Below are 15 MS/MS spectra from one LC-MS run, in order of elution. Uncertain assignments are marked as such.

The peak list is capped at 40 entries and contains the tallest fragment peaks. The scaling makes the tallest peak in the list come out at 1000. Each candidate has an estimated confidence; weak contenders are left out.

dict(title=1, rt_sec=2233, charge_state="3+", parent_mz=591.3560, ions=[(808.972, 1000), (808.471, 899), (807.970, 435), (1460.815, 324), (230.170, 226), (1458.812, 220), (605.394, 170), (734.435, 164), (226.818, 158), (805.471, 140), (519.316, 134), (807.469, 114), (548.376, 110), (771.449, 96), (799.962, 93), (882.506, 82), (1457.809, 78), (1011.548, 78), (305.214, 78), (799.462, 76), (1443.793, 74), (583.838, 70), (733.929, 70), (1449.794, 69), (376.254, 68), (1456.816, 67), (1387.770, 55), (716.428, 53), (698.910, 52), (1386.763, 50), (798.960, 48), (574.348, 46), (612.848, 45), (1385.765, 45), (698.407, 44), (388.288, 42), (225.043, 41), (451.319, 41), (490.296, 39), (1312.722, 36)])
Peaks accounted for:
m/z 451.319: y1
m/z 548.376: y2
m/z 605.394: y3
m/z 734.435: y4
m/z 698.407: y7^2+
m/z 376.254: b1
m/z 490.296: b2
m/z 519.316: b4^2+
m/z 583.838: b5^2+
m/z 716.428: y4-H2O
m/z 305.214: cleaved tag
m/z 698.910: y7^2+ iso1
Rank 1: (+304.21)-ANK(+304.21)DEGPK(+304.21) at M+1
Reliability: firm
Theoretical neutral mass: 1770.0457 Da | Explained intensity: 18% | Bonds covered: 6 of 7 | Residues the ladder does not order: K3-D4

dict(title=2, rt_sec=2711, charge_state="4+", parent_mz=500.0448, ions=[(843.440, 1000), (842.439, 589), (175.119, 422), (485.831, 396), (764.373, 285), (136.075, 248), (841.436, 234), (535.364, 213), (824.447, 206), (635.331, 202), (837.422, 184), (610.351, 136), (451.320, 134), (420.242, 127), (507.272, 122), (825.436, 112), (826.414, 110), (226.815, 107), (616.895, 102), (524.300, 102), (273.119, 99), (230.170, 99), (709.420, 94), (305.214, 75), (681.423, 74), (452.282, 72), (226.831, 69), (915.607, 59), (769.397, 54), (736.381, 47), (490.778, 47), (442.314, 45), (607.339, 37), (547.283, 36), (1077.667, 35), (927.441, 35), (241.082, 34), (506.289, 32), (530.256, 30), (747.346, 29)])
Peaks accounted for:
m/z 451.320: y1
m/z 442.314: y2^2+
m/z 485.831: y3^2+
m/z 535.364: y4^2+
m/z 616.895: y5^2+
m/z 681.423: y6^2+
m/z 420.242: b1
m/z 507.272: b2
m/z 635.331: b3
m/z 764.373: b4
m/z 927.441: b5
m/z 747.346: b4-NH3
m/z 607.339: a3
m/z 736.381: a4
m/z 136.075: Y immonium
m/z 305.214: cleaved tag
Rank 1: (+304.21)-DSQEYVSK(+304.21)K(+304.21) at M+1
Reliability: firm
Theoretical neutral mass: 1995.1458 Da | Explained intensity: 35% | Bonds covered: 8 of 8 | Residues the ladder does not order: none

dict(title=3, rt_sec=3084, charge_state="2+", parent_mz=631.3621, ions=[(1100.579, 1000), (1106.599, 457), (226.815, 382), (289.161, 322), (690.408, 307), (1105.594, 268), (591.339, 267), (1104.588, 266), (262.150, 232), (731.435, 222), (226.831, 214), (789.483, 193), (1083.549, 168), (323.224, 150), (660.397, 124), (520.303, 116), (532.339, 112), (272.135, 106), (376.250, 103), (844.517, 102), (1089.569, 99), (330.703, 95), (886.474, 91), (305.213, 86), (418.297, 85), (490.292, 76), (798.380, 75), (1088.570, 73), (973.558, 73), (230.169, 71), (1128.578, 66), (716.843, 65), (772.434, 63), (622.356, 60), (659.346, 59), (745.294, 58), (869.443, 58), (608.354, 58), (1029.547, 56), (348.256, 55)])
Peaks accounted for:
m/z 289.161: y2
m/z 659.346: y6
m/z 772.434: y7
m/z 886.474: y8
m/z 376.250: b1
m/z 490.292: b2
m/z 660.397: b4
m/z 731.435: b5
m/z 844.517: b6
m/z 973.558: b7
m/z 272.135: y2-NH3
m/z 869.443: y8-NH3
m/z 348.256: a1
m/z 622.356: precursor-H2O^2+
m/z 305.213: cleaved tag
Rank 1: (+304.21)-ANLGALQ(+0.98)NR
Reliability: firm
Theoretical neutral mass: 1260.7111 Da | Explained intensity: 24% | Bonds covered: 7 of 8 | Residues the ladder does not order: N8-R9

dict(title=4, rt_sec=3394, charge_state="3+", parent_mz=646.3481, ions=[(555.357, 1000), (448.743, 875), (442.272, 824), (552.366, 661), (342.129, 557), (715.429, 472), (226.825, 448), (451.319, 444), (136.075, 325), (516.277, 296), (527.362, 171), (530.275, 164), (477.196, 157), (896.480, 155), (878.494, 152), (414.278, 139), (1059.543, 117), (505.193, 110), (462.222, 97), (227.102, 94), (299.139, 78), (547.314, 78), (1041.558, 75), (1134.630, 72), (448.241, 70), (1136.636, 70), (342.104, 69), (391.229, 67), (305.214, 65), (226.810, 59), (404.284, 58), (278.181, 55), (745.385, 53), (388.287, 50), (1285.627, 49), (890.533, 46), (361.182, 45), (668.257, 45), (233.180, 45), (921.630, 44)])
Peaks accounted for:
m/z 451.319: y1
m/z 552.366: y2
m/z 715.429: y3
m/z 878.494: y4
m/z 1041.558: y5
m/z 1285.627: y7
m/z 442.272: b1
m/z 555.357: b2
m/z 278.181: b2^2+
m/z 391.229: b4^2+
m/z 896.480: b5
m/z 448.743: b5^2+
m/z 1059.543: b6
m/z 530.275: b6^2+
m/z 414.278: a1
m/z 527.362: a2
m/z 227.102: int(PE)
m/z 342.129: int(PED)
m/z 505.193: int(PEDY)
m/z 668.257: int(PEDYY)
m/z 136.075: Y immonium
m/z 305.214: cleaved tag
Rank 1: (+304.21)-HIPEDYYYTK(+304.21)
Reliability: firm
Theoretical neutral mass: 1936.0228 Da | Explained intensity: 78% | Bonds covered: 9 of 9 | Residues the ladder does not order: none

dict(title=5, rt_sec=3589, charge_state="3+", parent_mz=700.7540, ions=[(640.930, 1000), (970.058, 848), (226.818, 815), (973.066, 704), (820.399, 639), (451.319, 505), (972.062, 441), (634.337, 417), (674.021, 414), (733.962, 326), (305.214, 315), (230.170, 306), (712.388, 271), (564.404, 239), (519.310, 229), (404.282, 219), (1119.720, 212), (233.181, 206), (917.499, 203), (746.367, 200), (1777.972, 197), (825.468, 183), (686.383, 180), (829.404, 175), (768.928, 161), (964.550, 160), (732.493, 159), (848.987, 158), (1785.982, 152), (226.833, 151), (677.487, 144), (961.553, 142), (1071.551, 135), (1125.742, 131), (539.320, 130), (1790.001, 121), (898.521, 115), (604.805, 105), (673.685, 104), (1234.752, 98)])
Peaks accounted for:
m/z 451.319: y1
m/z 564.404: y2
m/z 677.487: y3
m/z 640.930: y6^2+
m/z 733.962: y8^2+
m/z 848.987: y10^2+
m/z 404.282: b1
m/z 519.310: b2
m/z 634.337: b3
m/z 820.399: b5
m/z 712.388: b8^2+
m/z 768.928: b9^2+
m/z 825.468: b10^2+
m/z 305.214: cleaved tag
Rank 1: (+304.21)-VDDAN(+0.98)GK(+304.21)NILK(+304.21)
Reliability: good
Next best: (+304.21)-VDDAN(+0.98)GK(+304.21)NLLK(+304.21) (speculative)
Leucine and isoleucine cannot be told apart here.
Theoretical neutral mass: 2099.2408 Da | Explained intensity: 42% | Bonds covered: 7 of 10 | Residues the ladder does not order: A4-N5, G6-N8

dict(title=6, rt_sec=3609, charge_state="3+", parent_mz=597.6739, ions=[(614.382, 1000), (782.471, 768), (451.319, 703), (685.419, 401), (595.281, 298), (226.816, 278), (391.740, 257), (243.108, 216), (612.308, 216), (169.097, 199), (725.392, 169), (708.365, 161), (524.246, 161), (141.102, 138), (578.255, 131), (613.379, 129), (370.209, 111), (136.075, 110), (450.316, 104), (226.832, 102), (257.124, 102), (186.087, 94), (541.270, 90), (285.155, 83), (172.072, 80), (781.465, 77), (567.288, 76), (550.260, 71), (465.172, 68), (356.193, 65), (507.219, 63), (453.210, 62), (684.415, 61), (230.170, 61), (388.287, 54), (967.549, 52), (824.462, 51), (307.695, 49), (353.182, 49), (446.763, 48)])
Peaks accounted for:
m/z 451.319: y1
m/z 614.382: y2
m/z 307.695: y2^2+
m/z 685.419: y3
m/z 782.471: y4
m/z 391.740: y4^2+
m/z 967.549: y6
m/z 172.072: b2
m/z 243.108: b3
m/z 356.193: b4
m/z 541.270: b6
m/z 612.308: b7
m/z 725.392: b8
m/z 824.462: b9
m/z 453.210: b5-NH3
m/z 524.246: b6-NH3
m/z 595.281: b7-NH3
m/z 708.365: b8-NH3
m/z 141.102: int(PA-CO)
m/z 169.097: int(PA)
m/z 186.087: int(NA)
m/z 257.124: int(NAA)
m/z 285.155: int(VGQ)
m/z 370.209: int(ALNA)
m/z 136.075: Y immonium
Rank 1: NGALNAAIVGQPAYK(+304.21)
Reliability: firm
Theoretical neutral mass: 1790.0011 Da | Explained intensity: 80% | Bonds covered: 11 of 14 | Residues the ladder does not order: N1-G2, N5-A6, G10-Q11

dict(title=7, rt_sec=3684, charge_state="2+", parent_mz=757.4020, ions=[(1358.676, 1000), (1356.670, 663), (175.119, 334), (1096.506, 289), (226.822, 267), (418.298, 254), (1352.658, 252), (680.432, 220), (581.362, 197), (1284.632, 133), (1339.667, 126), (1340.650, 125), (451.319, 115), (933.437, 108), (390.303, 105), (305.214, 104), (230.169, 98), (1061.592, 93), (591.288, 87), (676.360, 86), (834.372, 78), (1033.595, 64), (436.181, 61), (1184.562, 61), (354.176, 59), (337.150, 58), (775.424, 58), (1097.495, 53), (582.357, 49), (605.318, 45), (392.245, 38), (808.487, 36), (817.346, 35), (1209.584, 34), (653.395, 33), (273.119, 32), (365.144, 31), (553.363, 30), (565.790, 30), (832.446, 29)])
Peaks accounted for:
m/z 175.119: y1
m/z 834.372: y7
m/z 933.437: y8
m/z 1096.506: y9
m/z 418.298: b1
m/z 581.362: b2
m/z 680.432: b3
m/z 808.487: b4
m/z 1061.592: b7
m/z 1339.667: b9
m/z 273.119: y2-NH3
m/z 436.181: y3-NH3
m/z 591.288: y5-H2O
m/z 817.346: y7-NH3
m/z 390.303: a1
m/z 553.363: a2
m/z 1033.595: a7
m/z 305.214: cleaved tag
Rank 1: (+304.21)-LYVQD(-18.01)GVYDR
Reliability: tentative

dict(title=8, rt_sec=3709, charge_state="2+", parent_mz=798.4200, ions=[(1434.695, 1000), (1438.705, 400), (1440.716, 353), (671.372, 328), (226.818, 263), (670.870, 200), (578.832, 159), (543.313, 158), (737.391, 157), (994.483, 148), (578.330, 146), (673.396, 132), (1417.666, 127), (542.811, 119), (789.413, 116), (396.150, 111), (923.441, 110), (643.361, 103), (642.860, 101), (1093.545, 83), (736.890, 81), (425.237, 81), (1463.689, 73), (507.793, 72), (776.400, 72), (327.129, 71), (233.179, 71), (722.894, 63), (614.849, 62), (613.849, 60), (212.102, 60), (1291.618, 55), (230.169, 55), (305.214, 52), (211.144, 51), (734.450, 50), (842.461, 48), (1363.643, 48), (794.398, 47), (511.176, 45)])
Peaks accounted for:
m/z 673.396: y6
m/z 794.398: b5
m/z 923.441: b6
m/z 994.483: b7
m/z 1093.545: b8
m/z 789.413: precursor-H2O^2+
m/z 305.214: cleaved tag
Rank 1: (+304.21)-SAD(-18.01)FSEAVQTVR
Reliability: speculative
Next best: (+304.21)-SADFS(-18.01)EAVQTVR (speculative); (+304.21)-S(-18.01)ADFSEAVQTVR (speculative)
These differ only in where the modification sits.

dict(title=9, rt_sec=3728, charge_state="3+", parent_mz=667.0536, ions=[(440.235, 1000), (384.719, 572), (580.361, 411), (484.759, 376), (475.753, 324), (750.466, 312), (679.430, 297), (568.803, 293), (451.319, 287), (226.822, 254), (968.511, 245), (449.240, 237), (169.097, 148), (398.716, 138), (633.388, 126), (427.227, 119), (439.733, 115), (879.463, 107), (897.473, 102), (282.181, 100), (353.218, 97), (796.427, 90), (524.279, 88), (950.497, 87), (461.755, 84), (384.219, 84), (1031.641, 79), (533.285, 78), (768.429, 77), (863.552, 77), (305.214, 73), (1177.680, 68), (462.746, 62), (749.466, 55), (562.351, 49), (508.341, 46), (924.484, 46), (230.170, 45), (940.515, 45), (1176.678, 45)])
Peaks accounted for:
m/z 451.319: y1
m/z 580.361: y2
m/z 679.430: y3
m/z 750.466: y4
m/z 863.552: y5
m/z 1031.641: y7
m/z 796.427: b5
m/z 398.716: b5^2+
m/z 897.473: b6
m/z 449.240: b6^2+
m/z 968.511: b7
m/z 484.759: b7^2+
m/z 533.285: b8^2+
m/z 568.803: b9^2+
m/z 562.351: y2-H2O
m/z 879.463: b6-H2O
m/z 440.235: b6-H2O^2+
m/z 950.497: b7-H2O
m/z 475.753: b7-H2O^2+
m/z 524.279: b8-H2O^2+
m/z 768.429: a5
m/z 940.515: a7
m/z 169.097: int(AP)
m/z 282.181: int(PAI)
m/z 353.218: int(APAI)
m/z 305.214: cleaved tag
Rank 1: (+304.21)-SHD(-18.01)GLTAPAIAVEK(+304.21)
Reliability: tentative
Next best: (+304.21)-S(-18.01)HDGLTAPAIAVEK(+304.21) (speculative)
These differ only in where the modification sits.

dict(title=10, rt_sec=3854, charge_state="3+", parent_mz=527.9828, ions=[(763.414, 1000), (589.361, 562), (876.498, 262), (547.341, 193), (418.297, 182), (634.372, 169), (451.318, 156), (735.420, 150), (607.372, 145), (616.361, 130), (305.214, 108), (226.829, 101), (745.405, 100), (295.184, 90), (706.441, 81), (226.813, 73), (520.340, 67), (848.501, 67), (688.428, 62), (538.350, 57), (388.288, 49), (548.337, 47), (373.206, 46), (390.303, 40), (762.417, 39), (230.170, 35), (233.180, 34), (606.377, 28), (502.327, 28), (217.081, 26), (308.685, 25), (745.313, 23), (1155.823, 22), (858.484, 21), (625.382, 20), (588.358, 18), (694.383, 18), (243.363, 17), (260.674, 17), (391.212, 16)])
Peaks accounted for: none
Rank 1: none found

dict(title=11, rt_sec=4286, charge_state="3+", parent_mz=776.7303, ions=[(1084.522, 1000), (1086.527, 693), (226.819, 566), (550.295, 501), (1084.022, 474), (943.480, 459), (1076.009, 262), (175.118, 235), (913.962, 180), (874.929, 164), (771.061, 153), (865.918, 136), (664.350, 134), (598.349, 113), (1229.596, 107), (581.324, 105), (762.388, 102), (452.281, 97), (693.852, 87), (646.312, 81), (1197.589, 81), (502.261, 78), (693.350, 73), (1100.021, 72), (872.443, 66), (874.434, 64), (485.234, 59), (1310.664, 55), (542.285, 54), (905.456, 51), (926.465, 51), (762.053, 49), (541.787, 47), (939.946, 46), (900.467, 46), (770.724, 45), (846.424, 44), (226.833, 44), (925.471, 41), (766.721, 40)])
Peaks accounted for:
m/z 175.118: y1
m/z 502.261: y4
m/z 646.312: y6
m/z 846.424: y8
m/z 943.480: y9
m/z 550.295: y10^2+
m/z 664.350: y12^2+
m/z 874.434: y15^2+
m/z 452.281: b1
m/z 581.324: b2
m/z 872.443: b4
m/z 1229.596: b7
m/z 693.350: b8^2+
m/z 913.962: b13^2+
m/z 485.234: y4-NH3
m/z 925.471: y9-H2O
m/z 1197.589: y11-NH3
m/z 1310.664: y12-NH3
m/z 865.918: y15-NH3^2+
m/z 905.456: b13-NH3^2+
m/z 770.724: precursor-H2O^3+
m/z 693.852: b8^2+ iso1
Rank 1: (+304.21)-FEW(+3.99)TEIDRPSLGSPTER
Reliability: good
Theoretical neutral mass: 2327.1718 Da | Explained intensity: 41% | Bonds covered: 10 of 16 | Residues the ladder does not order: W3-T4, I6-D7, S10-L11, G12-S13, P14-E16

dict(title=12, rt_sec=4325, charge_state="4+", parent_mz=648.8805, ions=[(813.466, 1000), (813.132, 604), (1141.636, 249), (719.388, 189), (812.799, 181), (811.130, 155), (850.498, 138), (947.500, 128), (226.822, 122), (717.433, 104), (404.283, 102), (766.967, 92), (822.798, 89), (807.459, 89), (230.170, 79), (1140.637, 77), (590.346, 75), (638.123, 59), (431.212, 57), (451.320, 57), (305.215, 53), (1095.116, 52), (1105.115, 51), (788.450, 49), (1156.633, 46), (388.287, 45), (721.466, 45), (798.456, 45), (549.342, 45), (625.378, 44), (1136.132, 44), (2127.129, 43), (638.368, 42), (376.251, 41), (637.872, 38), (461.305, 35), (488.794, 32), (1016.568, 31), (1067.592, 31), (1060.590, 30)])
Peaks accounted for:
m/z 451.320: y1
m/z 717.433: y7^2+
m/z 766.967: y8^2+
m/z 549.342: y9^3+
m/z 625.378: y11^3+
m/z 1095.116: y14^2+
m/z 404.283: b1
m/z 461.305: b2
m/z 590.346: b3
m/z 719.388: b4
m/z 947.500: b6
m/z 1060.590: b7
m/z 1141.636: b8-H2O
m/z 305.215: cleaved tag
Rank 1: (+304.21)-VGEEVEIVGIK(+304.21)ETQK(+304.21), carrying a sodium ion in place of a proton (+21.982 Da) at an undetermined site
Reliability: good

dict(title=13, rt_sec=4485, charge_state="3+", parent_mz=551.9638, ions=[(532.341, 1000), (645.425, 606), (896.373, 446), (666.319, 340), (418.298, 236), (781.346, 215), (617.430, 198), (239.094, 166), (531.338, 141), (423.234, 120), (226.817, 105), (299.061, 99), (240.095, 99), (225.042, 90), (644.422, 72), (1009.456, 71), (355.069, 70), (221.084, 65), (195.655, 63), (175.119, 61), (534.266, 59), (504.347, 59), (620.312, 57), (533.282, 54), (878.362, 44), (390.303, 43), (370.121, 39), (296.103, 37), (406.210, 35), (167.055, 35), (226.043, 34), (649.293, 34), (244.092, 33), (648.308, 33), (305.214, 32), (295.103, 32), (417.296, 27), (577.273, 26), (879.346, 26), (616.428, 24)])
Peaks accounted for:
m/z 175.119: y1
m/z 423.234: y3
m/z 666.319: y5
m/z 781.346: y6
m/z 896.373: y7
m/z 1009.456: y8
m/z 418.298: b1
m/z 532.341: b2
m/z 645.425: b3
m/z 406.210: y3-NH3
m/z 533.282: y4-H2O
m/z 534.266: y4-NH3
m/z 648.308: y5-H2O
m/z 649.293: y5-NH3
m/z 878.362: y7-H2O
m/z 879.346: y7-NH3
m/z 390.303: a1
m/z 504.347: a2
m/z 617.430: a3
m/z 244.092: int(N(+0.98)Q)
m/z 305.214: cleaved tag
Rank 1: (+304.21)-INLLDDN(+0.98)QFTR
Reliability: good
Next best: (+304.21)-INLLDDNQ(+0.98)FTR (speculative)
These differ only in where the modification sits.
Theoretical neutral mass: 1652.8694 Da | Explained intensity: 75% | Bonds covered: 8 of 10 | Residues the ladder does not order: N7-Q8, F9-T10

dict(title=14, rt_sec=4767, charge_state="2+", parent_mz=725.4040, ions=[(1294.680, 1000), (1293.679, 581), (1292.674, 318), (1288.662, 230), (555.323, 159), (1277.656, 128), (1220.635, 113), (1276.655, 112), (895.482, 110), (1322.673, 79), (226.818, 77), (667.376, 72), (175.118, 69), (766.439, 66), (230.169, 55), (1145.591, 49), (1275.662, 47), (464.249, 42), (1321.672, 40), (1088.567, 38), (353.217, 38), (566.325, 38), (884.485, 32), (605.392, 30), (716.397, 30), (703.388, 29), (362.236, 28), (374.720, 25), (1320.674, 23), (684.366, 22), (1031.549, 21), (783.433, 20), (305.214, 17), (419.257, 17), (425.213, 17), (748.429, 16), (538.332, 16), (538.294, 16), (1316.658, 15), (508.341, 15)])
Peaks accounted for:
m/z 175.118: y1
m/z 555.323: y5
m/z 684.366: y6
m/z 783.433: y7
m/z 884.485: y8
m/z 1031.549: y9
m/z 1088.567: y10
m/z 362.236: b1
m/z 419.257: b2
m/z 566.325: b3
m/z 667.376: b4
m/z 766.439: b5
m/z 895.482: b6
m/z 425.213: y4-NH3
m/z 538.294: y5-NH3
m/z 748.429: b5-H2O
m/z 538.332: a3
m/z 716.397: precursor-H2O^2+
m/z 305.214: cleaved tag
Rank 1: (+304.21)-GGFTVELN(-17.03)GIR
Reliability: fair

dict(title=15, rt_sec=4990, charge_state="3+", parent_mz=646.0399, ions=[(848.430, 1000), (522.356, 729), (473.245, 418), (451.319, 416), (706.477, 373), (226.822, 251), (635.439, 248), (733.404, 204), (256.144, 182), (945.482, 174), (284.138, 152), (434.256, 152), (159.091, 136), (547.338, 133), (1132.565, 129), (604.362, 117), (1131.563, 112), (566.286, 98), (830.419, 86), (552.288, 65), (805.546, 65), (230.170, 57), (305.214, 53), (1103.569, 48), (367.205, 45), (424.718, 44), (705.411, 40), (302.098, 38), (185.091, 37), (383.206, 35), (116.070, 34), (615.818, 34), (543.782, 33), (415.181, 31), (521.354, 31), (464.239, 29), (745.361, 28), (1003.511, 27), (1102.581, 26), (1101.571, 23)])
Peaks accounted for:
m/z 451.319: y1
m/z 522.356: y2
m/z 635.439: y3
m/z 706.477: y4
m/z 805.546: y5
m/z 434.256: b1
m/z 547.338: b2
m/z 604.362: b3
m/z 733.404: b4
m/z 848.430: b5
m/z 945.482: b6
m/z 1131.563: b7
m/z 830.419: b5-H2O
m/z 705.411: a4
m/z 1103.569: a7
m/z 256.144: int(PW-CO)
m/z 284.138: int(PW)
m/z 302.098: int(GED)
m/z 383.206: int(PWV)
m/z 415.181: int(LGED)
m/z 159.091: W immonium
m/z 305.214: cleaved tag
m/z 1132.565: b7 iso1
Rank 1: (+304.21)-Q(+0.98)LGEDPWVAIAK(+304.21)
Reliability: firm
Theoretical neutral mass: 1935.0963 Da | Explained intensity: 78% | Bonds covered: 11 of 11 | Residues the ladder does not order: none

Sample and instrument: The protease used was trypsin. Note that the instrument was Orbitrap Fusion Lumos.